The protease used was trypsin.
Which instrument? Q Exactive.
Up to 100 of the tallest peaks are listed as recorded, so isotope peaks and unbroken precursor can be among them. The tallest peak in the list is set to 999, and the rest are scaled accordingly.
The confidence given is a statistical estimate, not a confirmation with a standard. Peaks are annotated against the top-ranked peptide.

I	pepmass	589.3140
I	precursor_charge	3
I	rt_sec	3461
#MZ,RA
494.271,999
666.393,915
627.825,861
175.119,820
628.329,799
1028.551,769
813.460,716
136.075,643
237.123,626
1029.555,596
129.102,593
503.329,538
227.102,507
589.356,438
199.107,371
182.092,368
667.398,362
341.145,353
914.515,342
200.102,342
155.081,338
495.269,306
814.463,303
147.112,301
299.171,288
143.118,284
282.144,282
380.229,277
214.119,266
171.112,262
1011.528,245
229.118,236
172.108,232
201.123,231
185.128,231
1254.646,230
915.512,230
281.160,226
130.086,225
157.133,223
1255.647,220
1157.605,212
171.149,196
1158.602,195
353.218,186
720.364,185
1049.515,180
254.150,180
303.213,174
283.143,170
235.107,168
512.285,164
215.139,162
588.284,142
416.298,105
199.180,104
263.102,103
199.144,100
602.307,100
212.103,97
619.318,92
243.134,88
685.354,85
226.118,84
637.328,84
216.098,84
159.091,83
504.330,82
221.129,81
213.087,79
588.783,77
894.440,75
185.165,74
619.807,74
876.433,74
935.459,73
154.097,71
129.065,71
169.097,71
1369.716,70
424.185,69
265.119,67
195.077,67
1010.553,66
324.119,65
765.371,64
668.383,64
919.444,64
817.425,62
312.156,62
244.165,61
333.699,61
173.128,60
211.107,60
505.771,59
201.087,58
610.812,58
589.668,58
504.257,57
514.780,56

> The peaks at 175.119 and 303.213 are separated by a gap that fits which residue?
The gap is 128.094, which matches lysine (K), residue mass 128.095.

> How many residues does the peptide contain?
Length: 15 residues.

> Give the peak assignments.
175.119 y1 +R | 303.213 y2 +K | 416.298 y3 +I | 503.329 y4 +S | 666.393 y5 +Y | 333.699 y5(2+) | 813.460 y6 +F | 914.515 y7 +T | 1028.551 y8 +N | 514.780 y8(2+) | 1254.646 y10 +PE | 627.825 y10(2+) | 200.102 b2 +QA | 299.171 b3 +V | 512.285 b5 +VN | 1011.528 y8-NH3 | 505.771 y8-H2O(2+) | 619.318 y10-NH3(2+) | 182.092 b2-H2O | 281.160 b3-H2O | 282.144 b3-NH3 | 380.229 b4-H2O | 494.271 b5-H2O | 720.364 b7-H2O | 935.459 b9-H2O | 172.108 a2 | 143.118 int AV-CO | 171.112 int AV | 171.149 int VV-CO | 173.128 int SI-CO | 199.107 int PE-CO | 199.144 int VV | 201.123 int SI | 212.103 int NP | 214.119 int VN | 216.098 int NT | 227.102 int PE | 341.145 int NPE | 136.075 imm Y | 504.330 y4 isotope | 628.329 y10(2+) isotope | 667.398 y5 isotope | 814.463 y6 isotope | 915.512 y7 isotope | 1029.555 y8 isotope | 1255.647 y10 isotope

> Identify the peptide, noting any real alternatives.
QAVVNPENTFYSIKR
Assignment confidence: 99%

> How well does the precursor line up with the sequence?
The expected m/z is 589.3126, making the error +2.4 ppm.